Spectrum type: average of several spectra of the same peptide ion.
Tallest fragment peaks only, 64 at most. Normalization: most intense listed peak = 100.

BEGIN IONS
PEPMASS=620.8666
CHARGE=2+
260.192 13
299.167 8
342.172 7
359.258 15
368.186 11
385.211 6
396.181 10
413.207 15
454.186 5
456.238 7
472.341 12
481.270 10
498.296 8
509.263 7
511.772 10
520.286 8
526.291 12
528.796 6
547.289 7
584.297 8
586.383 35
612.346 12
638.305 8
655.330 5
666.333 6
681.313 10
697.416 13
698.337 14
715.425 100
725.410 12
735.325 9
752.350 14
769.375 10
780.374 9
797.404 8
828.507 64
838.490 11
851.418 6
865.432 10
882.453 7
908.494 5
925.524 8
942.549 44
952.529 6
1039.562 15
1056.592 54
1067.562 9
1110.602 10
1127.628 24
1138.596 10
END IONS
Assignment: LANNLENLVLK 99%
Modified residues: none
Theoretical neutral mass: 1239.7187 Da
Explained intensity: 77%
Cleavages seen: 9 of 10
Fragment matches:
- 260.19: y_2
- 299.17: b_3
- 342.17: internal-NNL
- 359.26: y_3
- 385.21: a_4
- 396.18: b_4-NH3
- 413.21: b_4
- 456.24: internal-ENLV
- 472.34: y_4
- 498.30: a_5
- 509.26: b_5-NH3
- 520.29: y_9-NH3++
- 526.29: b_5
- 528.80: y_9++
- 586.38: y_5
- 612.35: precursor-NH3++
- 638.31: b_6-NH3
- 655.33: b_6
- 697.42: y_6-H2O
- 715.43: y_6
- 752.35: b_7-NH3
- 769.38: b_7
- 828.51: y_7
- 865.43: b_8-NH3
- 882.45: b_8
- 925.52: y_8-NH3
- 942.55: y_8
- 1039.56: y_9-NH3
- 1056.59: y_9
- 1110.60: y_10-NH3
- 1127.63: y_10

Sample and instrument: Organism of origin: Zea mays. Spectra were acquired by CID fragmentation.